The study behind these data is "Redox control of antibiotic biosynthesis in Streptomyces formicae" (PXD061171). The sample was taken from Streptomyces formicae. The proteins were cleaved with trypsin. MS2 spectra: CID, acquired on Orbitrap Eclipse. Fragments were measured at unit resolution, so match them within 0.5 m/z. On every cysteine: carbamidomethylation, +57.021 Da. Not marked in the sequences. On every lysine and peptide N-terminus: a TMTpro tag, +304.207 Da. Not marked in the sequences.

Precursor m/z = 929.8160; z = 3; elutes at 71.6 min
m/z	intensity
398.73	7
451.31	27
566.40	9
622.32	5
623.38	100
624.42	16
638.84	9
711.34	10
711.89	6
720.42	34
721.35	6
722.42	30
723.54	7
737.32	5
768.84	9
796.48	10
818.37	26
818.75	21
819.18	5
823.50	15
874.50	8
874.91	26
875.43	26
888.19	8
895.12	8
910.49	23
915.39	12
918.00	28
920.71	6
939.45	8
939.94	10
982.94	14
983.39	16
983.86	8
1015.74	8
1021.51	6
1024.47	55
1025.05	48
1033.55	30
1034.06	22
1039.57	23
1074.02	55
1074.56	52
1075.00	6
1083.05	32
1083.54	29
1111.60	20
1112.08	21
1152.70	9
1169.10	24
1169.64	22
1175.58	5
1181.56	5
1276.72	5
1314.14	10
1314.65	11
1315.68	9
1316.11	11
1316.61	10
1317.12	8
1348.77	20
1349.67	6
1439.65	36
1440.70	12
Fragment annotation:
y1 +K 451.31
y2 +D 566.40
y3 +G 623.38
y4 +V 722.42
y5 +T 823.50
y6 +S 910.49
y7 +E 1039.57
y8 +I 1152.70
y10 +PV 1348.77
b4 796.48
b4 2+ 398.73
b7 +SEY 1175.58
b8 +T 1276.72
b8 2+ 638.84
b9 +Y 1439.65
b9 2+ 720.42
b10 2+ +P 768.84
b11 2+ +V 818.37
b12 2+ +I 875.43
b13 2+ +E 939.94
b14 2+ +S 983.39
b15 2+ +T 1033.55
b16 2+ +V 1083.54
b17 2+ +G 1111.60
b18 2+ +D 1169.10
y7-H2O 1021.51
b9-H2O 2+ 711.34
b15-H2O 2+ 1024.47
y4 iso1 723.54
y10 iso1 1349.67
b9 iso1 1440.70
Best match: RYGDSEYTYPVIESTVGDK - very high, 99%
PTMs: only the fixed ones
Elemental formula: C112[13C]14H193N25[15N]4O41
Monoisotopic mass: 2786.4260 Da
Error: +0.1 ppm
Backbone bonds with an ion: 13 of 18
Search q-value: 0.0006
From protein: Citrate synthase (KY5_2891c, A0A291Q874)
Location: 12-30
Taxon: Streptomyces formicae
Observed mass: 2786.426 Da
Termini: one end was not made by the enzyme
Order not shown by the fragments: R1-D4, S5-Y7